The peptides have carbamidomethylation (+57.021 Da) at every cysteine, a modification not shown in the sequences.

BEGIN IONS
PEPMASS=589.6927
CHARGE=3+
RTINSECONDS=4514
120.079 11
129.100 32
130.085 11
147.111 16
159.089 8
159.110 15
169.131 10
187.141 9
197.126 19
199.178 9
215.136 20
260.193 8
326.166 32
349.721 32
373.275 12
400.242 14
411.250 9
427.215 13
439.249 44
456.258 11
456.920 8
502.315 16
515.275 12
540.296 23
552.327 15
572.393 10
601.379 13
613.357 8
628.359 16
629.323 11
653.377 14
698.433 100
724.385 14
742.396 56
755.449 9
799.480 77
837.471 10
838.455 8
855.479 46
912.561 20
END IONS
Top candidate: INKGTVEIITPVELIK
Estimated confidence: 99%
Modifications: none
Formula: C81H143N19O24
Calculated mass: 1766.0553 Da
Explained intensity: 81%
Measured neutral mass: 1766.056 Da
Order taken from the database: I1-V6
Peak annotations: 147.111 is y1 | 260.193 is y2 | 373.275 is y3 | 187.141 is y3^2+ | 502.315 is y4 | 601.379 is y5 | 698.433 is y6 | 349.721 is y6^2+ | 799.480 is y7 | 400.242 is y7^2+ | 912.561 is y8 | 613.357 is b6 | 742.396 is b7 | 855.479 is b8 | 129.100 is y1-H2O | 130.085 is y1-NH3 | 724.385 is b7-H2O | 837.471 is b8-H2O | 838.455 is b8-NH3 | 169.131 is internal PV-CO | 197.126 is internal PV | 215.136 is internal IT | 326.166 is internal PVE | 411.250 is internal ITPV | 427.215 is internal TPVE | 439.249 is internal PVEL | 552.327 is internal PVELI

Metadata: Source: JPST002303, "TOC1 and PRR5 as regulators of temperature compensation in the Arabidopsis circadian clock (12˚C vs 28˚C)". The origin of the sample is Arabidopsis thaliana. Proteins were digested with trypsin. Peptides were fragmented with HCD and the spectra were recorded on Orbitrap Exploris 480.